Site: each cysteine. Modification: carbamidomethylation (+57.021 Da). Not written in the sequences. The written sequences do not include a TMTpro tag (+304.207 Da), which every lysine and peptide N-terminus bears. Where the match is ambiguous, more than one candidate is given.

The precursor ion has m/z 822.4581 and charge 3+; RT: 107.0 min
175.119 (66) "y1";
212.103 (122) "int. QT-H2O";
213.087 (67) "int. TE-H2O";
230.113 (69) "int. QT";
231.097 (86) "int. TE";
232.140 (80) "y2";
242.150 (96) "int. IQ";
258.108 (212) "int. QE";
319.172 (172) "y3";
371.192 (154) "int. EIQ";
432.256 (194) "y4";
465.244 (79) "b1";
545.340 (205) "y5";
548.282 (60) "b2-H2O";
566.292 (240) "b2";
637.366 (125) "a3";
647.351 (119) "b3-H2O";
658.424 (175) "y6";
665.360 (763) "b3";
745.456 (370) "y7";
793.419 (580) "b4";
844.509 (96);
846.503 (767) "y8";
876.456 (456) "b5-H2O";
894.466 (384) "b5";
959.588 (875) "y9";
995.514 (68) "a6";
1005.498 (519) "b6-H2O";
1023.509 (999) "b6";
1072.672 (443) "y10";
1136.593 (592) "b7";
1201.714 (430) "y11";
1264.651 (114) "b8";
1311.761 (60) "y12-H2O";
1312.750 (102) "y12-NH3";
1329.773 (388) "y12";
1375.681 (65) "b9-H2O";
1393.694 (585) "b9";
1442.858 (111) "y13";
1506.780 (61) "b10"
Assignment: CTVQTEIQEIITSILLSGR
Chance of being right: 0.99
Mods: only the fixed ones | Chemical formula: C100[13C]7H186N26[15N]2O35S | Explained intensity: 99% | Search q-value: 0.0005 | Protein's organism: Rattus norvegicus | Precursor neutral mass: 2464.352 Da

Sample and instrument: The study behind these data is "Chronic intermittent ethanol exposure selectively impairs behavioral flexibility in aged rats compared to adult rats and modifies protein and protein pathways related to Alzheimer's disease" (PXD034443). organism=Rattus norvegicus. Conditions of this sample: material: hippocampus; time: aged (70 weeks old at start); tmt mix: ethanol gavage and water gavage rats; fraction: 19. Proteins were subjected to digestion with trypsin. Spectra from Q Exactive HF.